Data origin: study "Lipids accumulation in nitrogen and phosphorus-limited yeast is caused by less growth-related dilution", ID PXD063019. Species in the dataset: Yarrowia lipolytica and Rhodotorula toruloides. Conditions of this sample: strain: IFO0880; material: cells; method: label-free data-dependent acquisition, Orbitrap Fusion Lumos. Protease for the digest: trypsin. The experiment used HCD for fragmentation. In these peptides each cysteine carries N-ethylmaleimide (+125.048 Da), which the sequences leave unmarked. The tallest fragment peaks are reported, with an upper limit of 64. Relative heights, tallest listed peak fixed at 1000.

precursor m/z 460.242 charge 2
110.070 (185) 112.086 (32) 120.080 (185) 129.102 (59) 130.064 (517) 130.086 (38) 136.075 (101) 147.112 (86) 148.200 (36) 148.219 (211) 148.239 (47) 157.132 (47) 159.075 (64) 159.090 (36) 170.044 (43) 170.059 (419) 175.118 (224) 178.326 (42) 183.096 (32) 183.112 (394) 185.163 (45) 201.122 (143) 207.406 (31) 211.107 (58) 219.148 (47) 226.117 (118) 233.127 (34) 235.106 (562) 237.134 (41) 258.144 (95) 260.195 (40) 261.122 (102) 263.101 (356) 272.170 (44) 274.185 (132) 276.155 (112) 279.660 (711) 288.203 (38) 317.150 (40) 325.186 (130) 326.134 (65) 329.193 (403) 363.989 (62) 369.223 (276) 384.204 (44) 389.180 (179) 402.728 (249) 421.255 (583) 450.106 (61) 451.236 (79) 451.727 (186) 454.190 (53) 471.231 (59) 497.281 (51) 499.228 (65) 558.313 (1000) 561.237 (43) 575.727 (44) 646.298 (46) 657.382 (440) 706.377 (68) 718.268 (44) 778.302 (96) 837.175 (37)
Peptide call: N[+0.9840]FVHFVR
Estimated confidence: 99%
Mods: deamidation on N1 | Theoretical neutral mass: 918.4712 Da | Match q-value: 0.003 | Measured neutral mass: 918.469 Da | Order taken from the database: none
What each peak is: y4 558.31; y4++ 279.66; y3 421.26; a2 235.11; y5 657.38; y5++ 329.19; b2 263.10; y6++ 402.73; y1 175.12; p-NH3++ 451.73; immonium F 120.08; immonium H 110.07; y2 274.19; p-H2O++ 451.24; b4 499.23; a4 471.23; b5 646.30; int FVH 384.20; int VH 237.13; immonium R-NH3 112.09